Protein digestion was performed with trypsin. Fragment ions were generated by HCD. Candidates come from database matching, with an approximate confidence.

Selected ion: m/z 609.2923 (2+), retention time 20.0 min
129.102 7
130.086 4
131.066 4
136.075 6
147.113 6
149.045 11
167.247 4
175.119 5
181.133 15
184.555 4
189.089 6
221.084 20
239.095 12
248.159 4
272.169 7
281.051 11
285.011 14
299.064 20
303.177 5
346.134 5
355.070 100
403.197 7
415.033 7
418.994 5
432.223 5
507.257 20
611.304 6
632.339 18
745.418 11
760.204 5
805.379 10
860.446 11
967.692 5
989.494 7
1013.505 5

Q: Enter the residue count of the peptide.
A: The peptide has 10 residues.

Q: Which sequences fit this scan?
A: NNEDISIEQR
Probability correct: 0.99

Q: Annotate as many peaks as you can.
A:
- 632.339: y5
- 860.446: y7
- 745.418: y6
- 989.494: y8
- 303.177: y2
- 175.119: y1
- 432.223: y3

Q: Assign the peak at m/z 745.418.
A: The ion observed at m/z 745.418 is y6. It represents the last 6 residues (ISIEQR), charge 1+.

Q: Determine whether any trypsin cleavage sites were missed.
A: No missed sites.